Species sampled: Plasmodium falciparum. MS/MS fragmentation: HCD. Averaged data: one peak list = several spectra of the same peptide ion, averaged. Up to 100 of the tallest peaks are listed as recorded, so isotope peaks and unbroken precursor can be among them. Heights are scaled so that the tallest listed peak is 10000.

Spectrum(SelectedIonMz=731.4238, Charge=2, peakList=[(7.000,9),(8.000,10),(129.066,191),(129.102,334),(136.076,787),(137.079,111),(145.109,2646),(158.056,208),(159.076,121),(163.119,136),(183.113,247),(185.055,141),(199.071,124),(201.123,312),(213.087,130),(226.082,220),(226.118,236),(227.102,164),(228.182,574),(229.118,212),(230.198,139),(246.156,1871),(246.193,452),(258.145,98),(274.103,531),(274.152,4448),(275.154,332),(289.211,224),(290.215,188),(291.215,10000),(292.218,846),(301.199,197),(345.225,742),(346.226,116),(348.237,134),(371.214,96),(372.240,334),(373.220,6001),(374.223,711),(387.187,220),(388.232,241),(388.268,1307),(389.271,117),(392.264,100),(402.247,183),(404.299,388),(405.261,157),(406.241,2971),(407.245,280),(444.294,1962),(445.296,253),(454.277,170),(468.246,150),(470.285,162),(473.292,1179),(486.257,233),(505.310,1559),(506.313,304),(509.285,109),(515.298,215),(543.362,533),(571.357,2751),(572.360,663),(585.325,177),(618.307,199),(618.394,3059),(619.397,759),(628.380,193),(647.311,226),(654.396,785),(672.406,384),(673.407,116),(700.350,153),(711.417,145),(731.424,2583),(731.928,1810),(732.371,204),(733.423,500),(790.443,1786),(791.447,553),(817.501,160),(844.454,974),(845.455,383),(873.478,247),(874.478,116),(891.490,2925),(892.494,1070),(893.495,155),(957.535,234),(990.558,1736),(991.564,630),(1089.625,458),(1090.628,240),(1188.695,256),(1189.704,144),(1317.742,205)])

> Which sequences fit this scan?
[iTRAQ4plex]-EVVVTGDLVDK[iTRAQ4plex], probability 0.99

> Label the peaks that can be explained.
145.109 (tag ion) | 159.076 (internal TG) | 183.113 (internal VT-18) | 201.123 (internal VT) | 229.118 (internal DL) | 246.156 (a1) | 258.145 (internal VTG) | 274.103 (internal TGD) | 274.152 (b1) | 275.154 (b1 isotope) | 291.215 (y1) | 292.218 (y1 isotope) | 345.225 (a2) | 346.226 (a2 isotope) | 373.220 (b2) | 374.223 (b2 isotope) | 387.187 (internal TGDL) | 388.232 (y2-18) | 406.241 (y2) | 407.245 (y2 isotope) | 444.294 (a3) | 445.296 (a3 isotope) | 454.277 (b3-18) | 505.310 (y3) | 506.313 (y3 isotope) | 543.362 (a4) | 571.357 (b4) | 572.360 (b4 isotope) | 618.394 (y4) | 619.397 (y4 isotope) | 654.396 (b5-18) | 672.406 (b5) | 673.407 (b5 isotope) | 711.417 (b6-18) | 731.424 (precursor^2) | 731.928 (precursor^2 isotope) | 733.423 (y5) | 790.443 (y6) | 791.447 (y6 isotope) | 844.454 (b7) | 845.455 (b7 isotope) | 873.478 (y7-18) | 874.478 (y7-18 isotope) | 891.490 (y7) | 892.494 (y7 isotope) | 893.495 (y7 2nd isotope) | 957.535 (b8) | 990.558 (y8) | 991.564 (y8 isotope) | 1089.625 (y9) | 1090.628 (y9 isotope) | 1188.695 (y10) | 1189.704 (y10 isotope)

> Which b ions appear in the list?
b1, b2, b4, b5, b7 and b8.